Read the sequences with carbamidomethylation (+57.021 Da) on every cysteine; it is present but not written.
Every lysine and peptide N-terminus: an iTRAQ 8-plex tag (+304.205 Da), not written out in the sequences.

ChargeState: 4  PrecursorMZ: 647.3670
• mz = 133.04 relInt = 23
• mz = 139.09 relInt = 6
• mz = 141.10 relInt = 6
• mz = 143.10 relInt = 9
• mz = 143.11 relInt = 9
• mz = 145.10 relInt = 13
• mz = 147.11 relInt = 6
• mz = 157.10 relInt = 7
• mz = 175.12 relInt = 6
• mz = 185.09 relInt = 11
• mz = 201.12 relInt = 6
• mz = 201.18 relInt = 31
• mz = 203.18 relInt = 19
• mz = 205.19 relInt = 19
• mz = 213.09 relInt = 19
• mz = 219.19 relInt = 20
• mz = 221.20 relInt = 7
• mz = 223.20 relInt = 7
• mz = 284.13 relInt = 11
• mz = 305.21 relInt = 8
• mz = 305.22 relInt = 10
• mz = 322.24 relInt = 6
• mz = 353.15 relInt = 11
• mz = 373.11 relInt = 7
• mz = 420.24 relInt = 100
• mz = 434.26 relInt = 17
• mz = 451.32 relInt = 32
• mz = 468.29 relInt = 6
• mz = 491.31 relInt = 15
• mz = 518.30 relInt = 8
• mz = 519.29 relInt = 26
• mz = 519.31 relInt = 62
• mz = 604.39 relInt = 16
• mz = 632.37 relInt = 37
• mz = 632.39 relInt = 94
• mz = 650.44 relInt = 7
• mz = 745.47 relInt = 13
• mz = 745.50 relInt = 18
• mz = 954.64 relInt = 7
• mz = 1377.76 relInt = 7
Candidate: DVLICPDASLEDAKK
Est. probability: 0.90
Alternative assignments: none in contention
Modified residues: only the fixed ones
Chemical formula: C92[13C]21H192N27[15N]3O35S
Theoretical neutral mass: 2585.4503 Da
Error: -4.4 ppm
Bonds covered: 5 of 14
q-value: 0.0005
Species: Felis catus
Precursor neutral mass: 2585.439 Da
Identified fragments: 133.04 [imm. C(cam)], 185.09 [int(PD-28)], 201.12 [int(SL)], 213.09 [int(PD)], 373.11 [int(CPD)], 420.24 [b1], 451.32 [y1], 491.31 [a2], 519.31 [b2], 604.39 [a3], 632.39 [b3], 745.47 [b4]

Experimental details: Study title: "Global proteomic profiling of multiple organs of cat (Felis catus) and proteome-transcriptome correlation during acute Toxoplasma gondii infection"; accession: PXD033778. Source organism: Felis catus. Cats were orally infected with Toxoplasma gondii PRU cysts or given PBS, and six organs were harvested on day 7 post-infection. iTRAQ 8-plex proteomics compared infected and control cats in each organ. Enzymatic digestion was performed using trypsin. Data were collected on TripleTOF 5600.